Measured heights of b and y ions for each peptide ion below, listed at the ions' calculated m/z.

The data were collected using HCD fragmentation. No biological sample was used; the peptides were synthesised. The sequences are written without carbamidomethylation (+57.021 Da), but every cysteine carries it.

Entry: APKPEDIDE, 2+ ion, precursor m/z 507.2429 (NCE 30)
[942.441, 7] (y8)
[866.425, 46] (b8)
[845.389, 12] (y7)
[751.398, 67] (b7)
[717.294, 11] (y6)
[638.314, 44] (b6)
[523.287, 6] (b5)
[471.724, 23] (y8(2+))
[433.716, 21] (b8(2+))
[319.661, 9] (b6(2+))
[297.192, 18] (b3)
[263.087, 100] (y2)
[169.097, 13] (b2)
[148.060, 66] (y1)

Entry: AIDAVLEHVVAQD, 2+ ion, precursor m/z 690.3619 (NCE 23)
[1246.679, 1] (b12)
[1195.595, 14] (y11)
[1118.620, 49] (b11)
[1080.568, 4] (y10)
[1047.583, 100] (b10)
[1009.531, 8] (y9)
[948.515, 26] (b9)
[910.463, 20] (y8)
[849.446, 7] (b8)
[797.379, 8] (y7)
[712.388, 3] (b7)
[668.336, 5] (y6)
[623.843, 12] (b12(2+))
[583.345, 6] (b6)
[559.814, 25] (b11(2+))
[531.277, 2] (y5)
[524.295, 23] (b10(2+))
[474.761, 9] (b9(2+))
[470.261, 22] (b5)
[432.209, 6] (y4)
[425.227, 3] (b8(2+))
[371.193, 24] (b4)
[333.140, 87] (y3)
[300.155, 18] (b3)
[262.103, 59] (y2)
[185.128, 20] (b2)
[134.045, 2] (y1)

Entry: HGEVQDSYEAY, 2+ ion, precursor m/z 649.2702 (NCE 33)
[1116.459, 21] (b10)
[1045.422, 63] (b9)
[916.380, 48] (b8)
[753.316, 73] (b7)
[666.284, 40] (b6)
[551.257, 28] (b5)
[458.693, 2] (b8(2+))
[423.199, 27] (b4)
[382.161, 1] (y3)
[377.162, 9] (b7(2+))
[333.646, 5] (b6(2+))
[324.130, 14] (b3)
[276.132, 7] (b5(2+))
[253.118, 45] (y2)
[195.088, 7] (b2)
[182.081, 100] (y1)

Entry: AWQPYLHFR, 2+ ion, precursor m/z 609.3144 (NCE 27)
[960.505, 15] (y7)
[832.446, 100] (y6)
[735.394, 3] (y5)
[573.796, 2] (y8(2+))
[572.330, 3] (y4)
[480.756, 3] (y7(2+))
[459.246, 5] (y3)
[416.727, 7] (y6(2+))
[386.182, 12] (b3)
[322.187, 3] (y2)
[258.124, 34] (b2)
[175.119, 1] (y1)

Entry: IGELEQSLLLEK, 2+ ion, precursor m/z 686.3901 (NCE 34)
[1258.689, 28] (y11)
[1201.667, 5] (y10)
[1072.625, 21] (y9)
[983.541, 3] (b9)
[959.541, 43] (y8)
[870.457, 5] (b8)
[830.498, 30] (y7)
[757.373, 4] (b7)
[702.440, 34] (y6)
[670.341, 1] (b6)
[615.408, 14] (y5)
[542.282, 3] (b5)
[536.816, 2] (y9(2+))
[502.324, 33] (y4)
[413.239, 9] (b4)
[389.239, 40] (y3)
[300.155, 100] (b3)
[276.155, 24] (y2)
[171.113, 58] (b2)
[147.113, 20] (y1)

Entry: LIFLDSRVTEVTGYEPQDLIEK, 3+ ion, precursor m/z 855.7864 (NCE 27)
[1431.784, 18] (b13)
[1374.763, 16] (b12)
[1292.637, 25] (y11)
[1273.715, 18] (b11)
[1191.589, 44] (y10)
[1174.647, 32] (b10)
[1170.092, 65] (y20(2+))
[1134.568, 16] (y9)
[1096.558, 23] (y19(2+))
[1040.016, 14] (y18(2+))
[982.502, 16] (y17(2+))
[971.504, 23] (y8)
[842.462, 100] (y7)
[745.409, 9] (y6)
[617.350, 7] (y5)
[587.827, 7] (b10(2+))
[421.735, 25] (y7(2+))
[374.244, 16] (b3)
[276.155, 14] (y2)
[227.175, 33] (b2)
[147.113, 12] (y1)

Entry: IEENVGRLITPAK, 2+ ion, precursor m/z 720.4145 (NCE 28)
[1293.716, 20] (b12)
[1197.695, 10] (y11)
[1125.626, 81] (b10)
[1068.652, 4] (y10)
[1024.579, 33] (b9)
[954.609, 4] (y9)
[911.495, 9] (b8)
[855.541, 18] (y8)
[798.410, 3] (b7)
[663.872, 18] (y12(2+))
[647.362, 3] (b12(2+))
[599.351, 34] (y11(2+))
[585.288, 2] (b5)
[563.317, 2] (b10(2+))
[534.830, 3] (y10(2+))
[486.219, 3] (b4)
[456.251, 2] (b8(2+))
[416.250, 27] (y4)
[372.177, 2] (b3)
[315.203, 100] (y3)
[243.134, 15] (b2)
[218.150, 12] (y2)
[147.113, 26] (y1)

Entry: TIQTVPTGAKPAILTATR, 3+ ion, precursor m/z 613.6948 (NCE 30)
[1296.763, 17] (y13)
[1098.663, 6] (y11)
[970.604, 5] (y9)
[842.509, 37] (y8)
[812.973, 22] (y16(2+))
[748.943, 13] (y15(2+))
[698.420, 12] (y14(2+))
[674.420, 2] (y6)
[648.885, 100] (y13(2+))
[639.874, 5] (b13(2+))
[600.359, 8] (y12(2+))
[561.336, 6] (y5)
[549.835, 3] (y11(2+))
[448.251, 3] (y4)
[421.758, 2] (y8(2+))
[343.198, 3] (b3)
[215.139, 11] (b2)

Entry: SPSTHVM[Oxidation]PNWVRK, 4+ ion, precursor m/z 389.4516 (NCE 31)
[1045.561, 5] (y8)
[946.493, 15] (y7)
[799.457, 83] (y6)
[702.405, 33] (y5)
[685.854, 23] (y11(2+))
[642.338, 9] (y10(2+))
[591.814, 28] (y9(2+))
[588.362, 86] (y4)
[523.284, 15] (y8(2+))
[489.922, 18] (y12(3+))
[473.750, 21] (y7(2+))
[457.571, 34] (y11(3+))
[428.561, 12] (y10(3+))
[402.282, 100] (y3)
[400.232, 59] (y6(2+))
[394.878, 23] (y9(3+))
[349.192, 6] (y8(3+))
[303.214, 41] (y2)
[294.684, 12] (y4(2+))
[185.092, 28] (b2)
[147.113, 23] (y1)

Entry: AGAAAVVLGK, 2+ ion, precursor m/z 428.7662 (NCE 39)
[785.488, 4] (y9)
[728.466, 3] (y8)
[657.429, 20] (y7)
[586.392, 34] (y6)
[515.355, 28] (y5)
[416.287, 49] (y4)
[342.177, 5] (b5)
[317.218, 100] (y3)
[271.140, 35] (b4)
[204.134, 92] (y2)
[200.103, 86] (b3)
[147.113, 22] (y1)
[129.066, 94] (b2)

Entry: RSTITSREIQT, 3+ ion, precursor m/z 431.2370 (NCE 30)
[834.432, 3] (y7)
[733.384, 3] (y6)
[586.823, 55] (b10(2+))
[559.320, 5] (b5)
[522.793, 73] (b9(2+))
[466.251, 100] (b8(2+))
[458.272, 26] (b4)
[401.730, 10] (b7(2+))
[345.188, 47] (b3)
[280.164, 6] (b5(2+))
[248.124, 1] (y2)
[244.140, 4] (b2)
[120.066, 40] (y1)

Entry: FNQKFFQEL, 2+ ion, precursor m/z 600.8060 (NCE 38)
[1053.536, 3] (y8)
[940.468, 4] (b7)
[939.493, 3] (y7)
[812.409, 21] (b6)
[811.435, 14] (y6)
[665.341, 54] (b5)
[536.271, 1] (y4)
[518.272, 42] (b4)
[470.250, 6] (y7(2+))
[406.708, 6] (b6(2+))
[390.177, 39] (b3)
[389.203, 7] (y3)
[262.119, 66] (b2)
[261.145, 7] (y2)
[132.102, 100] (y1)